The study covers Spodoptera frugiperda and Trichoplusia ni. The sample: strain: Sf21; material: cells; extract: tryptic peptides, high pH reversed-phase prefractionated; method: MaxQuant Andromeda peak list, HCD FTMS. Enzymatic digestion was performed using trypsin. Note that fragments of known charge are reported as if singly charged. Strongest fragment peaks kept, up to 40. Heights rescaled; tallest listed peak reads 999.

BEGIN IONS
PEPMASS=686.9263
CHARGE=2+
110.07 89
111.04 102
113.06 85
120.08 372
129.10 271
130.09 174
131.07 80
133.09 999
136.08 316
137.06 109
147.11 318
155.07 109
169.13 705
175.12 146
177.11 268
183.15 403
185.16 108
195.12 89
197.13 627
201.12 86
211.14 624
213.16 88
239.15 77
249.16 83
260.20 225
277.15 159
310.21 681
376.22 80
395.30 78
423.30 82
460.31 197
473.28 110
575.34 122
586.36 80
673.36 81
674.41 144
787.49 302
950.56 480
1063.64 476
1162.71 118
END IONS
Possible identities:
#1 LPVLYLVDSIIK (prob. 0.99)
Modified residues: none | Precursor error: +0.2 ppm | Intensity explained: 73%
Ion assignments: y1-H2O (129.10), y1-NH3 (130.09), imm(Y) (136.08), y1 (147.11), PV-CO internal (169.13), a2 (183.15), VL-CO internal (185.16), PV internal (197.13), SI internal (201.12), b2 (211.14), VL internal (213.16), LY-CO internal (249.16), y2 (260.20), LY internal (277.15), b3 (310.21), VLY internal (376.22), a4 (395.30), b4 (423.30), y4 (460.31), PVLY internal (473.28), y5 (575.34), b5 (586.36), y6 (674.41), y7 (787.49), y8 (950.56), y9 (1063.64), y10 (1162.71)